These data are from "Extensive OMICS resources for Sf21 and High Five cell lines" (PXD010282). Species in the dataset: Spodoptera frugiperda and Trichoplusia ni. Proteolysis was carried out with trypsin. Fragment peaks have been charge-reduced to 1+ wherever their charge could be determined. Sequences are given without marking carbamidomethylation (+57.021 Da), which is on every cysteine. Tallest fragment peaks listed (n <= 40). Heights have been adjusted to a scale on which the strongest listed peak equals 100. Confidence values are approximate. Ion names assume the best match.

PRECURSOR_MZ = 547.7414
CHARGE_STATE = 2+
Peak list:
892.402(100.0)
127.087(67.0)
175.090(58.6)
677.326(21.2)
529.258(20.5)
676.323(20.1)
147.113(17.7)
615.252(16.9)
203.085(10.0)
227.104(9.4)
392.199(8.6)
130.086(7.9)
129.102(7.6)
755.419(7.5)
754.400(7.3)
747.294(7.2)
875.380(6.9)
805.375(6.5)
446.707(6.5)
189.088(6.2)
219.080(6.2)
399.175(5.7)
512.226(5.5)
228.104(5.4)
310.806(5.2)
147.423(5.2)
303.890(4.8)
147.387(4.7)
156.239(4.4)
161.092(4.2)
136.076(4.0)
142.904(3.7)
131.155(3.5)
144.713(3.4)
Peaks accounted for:
y7+ 892.40
a2+ 175.09
y4+ 529.26
y5+ 676.32
y1+ 147.11
b2+ 203.09
y3+ 392.20
y1-NH3+ 130.09
y1-H2O+ 129.10
y7-NH3+ 875.38
y6+ 805.38
y7++ 446.71
int(MS) 219.08
y8++ 512.23
Best match: AMSEFHNMK
Match confidence: near certain, 99%
PTMs: none
Formula: C46H71N13O14S2
Calculated mass: 1093.4685 Da
Matched intensity: 59%
Bond coverage: 7 of 8
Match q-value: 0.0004
Measured neutral mass: 1093.468 Da